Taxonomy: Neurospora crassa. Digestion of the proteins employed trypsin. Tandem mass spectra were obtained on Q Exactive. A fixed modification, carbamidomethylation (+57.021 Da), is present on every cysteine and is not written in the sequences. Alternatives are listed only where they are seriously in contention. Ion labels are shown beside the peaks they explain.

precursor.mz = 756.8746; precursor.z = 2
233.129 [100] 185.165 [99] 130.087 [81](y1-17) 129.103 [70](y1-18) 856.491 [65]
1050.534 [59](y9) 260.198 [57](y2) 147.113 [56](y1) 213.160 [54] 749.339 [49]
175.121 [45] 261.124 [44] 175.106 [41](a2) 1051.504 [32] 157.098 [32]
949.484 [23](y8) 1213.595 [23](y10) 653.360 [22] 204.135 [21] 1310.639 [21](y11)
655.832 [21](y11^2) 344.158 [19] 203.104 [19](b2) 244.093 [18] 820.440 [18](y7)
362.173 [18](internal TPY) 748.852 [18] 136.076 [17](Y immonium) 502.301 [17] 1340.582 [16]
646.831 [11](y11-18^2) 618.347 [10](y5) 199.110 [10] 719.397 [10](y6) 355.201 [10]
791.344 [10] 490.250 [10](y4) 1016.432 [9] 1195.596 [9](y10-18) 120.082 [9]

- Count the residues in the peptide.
  It has 13 residues.

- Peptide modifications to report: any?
  Nope.

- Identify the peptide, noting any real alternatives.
  TTPYTETTKDDLK (99%)

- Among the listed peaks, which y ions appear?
  y1, y2, y4, y5, y6, y7, y8, y9, y10 and y11.

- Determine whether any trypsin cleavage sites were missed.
  1, namely after K9.

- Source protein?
  Ceramide-binding protein svf-1 (svf-1, Q7RX39), residues 34 to 46.